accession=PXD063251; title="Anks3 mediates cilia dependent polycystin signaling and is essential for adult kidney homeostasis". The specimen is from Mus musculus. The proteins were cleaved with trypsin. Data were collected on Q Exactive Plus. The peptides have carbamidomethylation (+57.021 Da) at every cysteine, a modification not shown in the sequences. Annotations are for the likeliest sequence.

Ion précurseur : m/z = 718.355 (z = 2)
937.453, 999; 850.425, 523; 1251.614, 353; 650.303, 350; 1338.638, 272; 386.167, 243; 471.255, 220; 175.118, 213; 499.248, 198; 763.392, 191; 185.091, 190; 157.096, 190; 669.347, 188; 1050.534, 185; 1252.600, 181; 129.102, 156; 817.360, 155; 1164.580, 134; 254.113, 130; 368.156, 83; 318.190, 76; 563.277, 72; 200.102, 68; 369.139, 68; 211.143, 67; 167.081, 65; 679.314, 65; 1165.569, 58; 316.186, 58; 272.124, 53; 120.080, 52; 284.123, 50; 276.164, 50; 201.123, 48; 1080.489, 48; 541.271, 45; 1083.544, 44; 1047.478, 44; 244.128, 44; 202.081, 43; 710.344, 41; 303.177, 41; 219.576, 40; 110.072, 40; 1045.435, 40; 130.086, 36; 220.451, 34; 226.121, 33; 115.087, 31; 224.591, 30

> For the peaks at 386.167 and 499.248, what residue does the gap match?
A residue mass of 113.084, that of leucine or isoleucine (L/I), matches the observed gap of 113.081.

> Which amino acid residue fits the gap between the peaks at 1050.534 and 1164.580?
The gap amounts to 114.046; the matching residue is asparagine (N) at residue mass 114.043.

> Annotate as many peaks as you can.
157.096 a2, 167.081 b2-H2O, 175.118 y1, 185.091 b2, 201.123 internal-LS, 202.081 internal-SN, 244.128 a3, 254.113 b3-H2O, 272.124 b3, 368.156 b4-H2O, 369.139 b4-NH3, 386.167 b4, 471.255 a5, 499.248 b5, 563.277 y5, 650.303 y6, 763.392 y7, 850.425 y8, 937.453 y9, 1050.534 y10, 1164.580 y11, 1251.614 y12, 1338.638 y13

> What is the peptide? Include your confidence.
PSSNLSSLSTASER
Estimated probability: 99%

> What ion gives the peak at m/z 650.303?
The peak at m/z 650.303 is assigned to y6, which represents the last 6 residues (STASER), charge 1+.

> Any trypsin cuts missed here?
Missed sites: 0.

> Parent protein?
Bromodomain-containing protein 9 (Brd9, Q3UQU0), residues 545 to 558.

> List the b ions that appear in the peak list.
b2, b3, b4 and b5.